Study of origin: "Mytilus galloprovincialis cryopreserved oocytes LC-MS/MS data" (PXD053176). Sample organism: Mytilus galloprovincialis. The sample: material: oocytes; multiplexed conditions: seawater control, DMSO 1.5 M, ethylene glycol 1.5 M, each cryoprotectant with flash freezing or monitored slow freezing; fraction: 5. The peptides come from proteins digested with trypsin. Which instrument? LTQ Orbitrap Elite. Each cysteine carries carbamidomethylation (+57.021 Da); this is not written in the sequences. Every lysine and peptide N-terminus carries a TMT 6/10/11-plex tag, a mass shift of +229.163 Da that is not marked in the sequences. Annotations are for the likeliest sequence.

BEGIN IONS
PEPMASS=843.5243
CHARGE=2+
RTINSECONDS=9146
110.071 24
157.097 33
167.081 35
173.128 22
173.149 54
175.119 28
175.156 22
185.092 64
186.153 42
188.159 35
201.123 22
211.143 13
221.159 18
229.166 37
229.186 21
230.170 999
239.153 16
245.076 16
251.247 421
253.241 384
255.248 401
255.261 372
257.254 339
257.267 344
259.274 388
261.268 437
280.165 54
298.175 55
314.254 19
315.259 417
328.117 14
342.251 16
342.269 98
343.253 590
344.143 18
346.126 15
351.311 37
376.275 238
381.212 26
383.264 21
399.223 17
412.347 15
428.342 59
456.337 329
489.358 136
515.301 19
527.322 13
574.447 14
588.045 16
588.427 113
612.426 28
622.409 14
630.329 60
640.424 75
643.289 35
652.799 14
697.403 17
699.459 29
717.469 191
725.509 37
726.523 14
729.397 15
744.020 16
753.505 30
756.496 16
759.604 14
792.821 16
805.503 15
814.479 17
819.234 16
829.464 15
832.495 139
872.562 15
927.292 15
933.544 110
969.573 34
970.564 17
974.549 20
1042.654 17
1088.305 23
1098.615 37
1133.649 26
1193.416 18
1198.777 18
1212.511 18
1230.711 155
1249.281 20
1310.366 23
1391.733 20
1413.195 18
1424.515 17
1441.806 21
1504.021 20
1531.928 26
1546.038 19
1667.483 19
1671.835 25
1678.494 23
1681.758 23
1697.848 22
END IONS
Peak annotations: 376.275 y1 +K, 489.358 y2 +L, 588.427 y3 +V, 717.469 y4 +E, 832.495 y5 +N(deam), 933.544 y6 +T, 1133.649 y8 +SI, 1230.711 y9 +P, 343.253 b1 +I, 456.337 b2 +L, 640.424 b4 +PS, 753.505 b5 +I, 969.573 b7 +TN(deam), 1098.615 b8 +E, 699.459 y4-H2O, 814.479 y5-H2O, 515.301 y7-NH3++, 622.409 b4-H2O, 315.259 a1, 428.342 a2, 612.426 a4, 725.509 a5, 280.165 int. LPS-H2O, 298.175 int. LPS, 344.143 int. N(deam)EV, 346.126 int. TN(deam)E, 399.223 int. PSIT, 643.289 int. PSITN(deam)E, 230.170 intact tag
Rank 1: ILPSITN(deam)EVLK
P(correct): 0.99
PTMs: deamidation on N7
Molecular formula: C72[13C]8H138N14[15N]2O22
Monoisotopic mass: 1685.0381 Da
Precursor mass error: -2.4 ppm
Share of listed intensity explained: 47%
Backbone bonds with an ion: 10 of 10
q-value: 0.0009
Protein: Prohibitin (MGAL_10B041228, A0A8B6G5S6)
Organism: Mytilus galloprovincialis
Measured neutral mass: 1685.034 Da
Order not fixed by the main ion series: none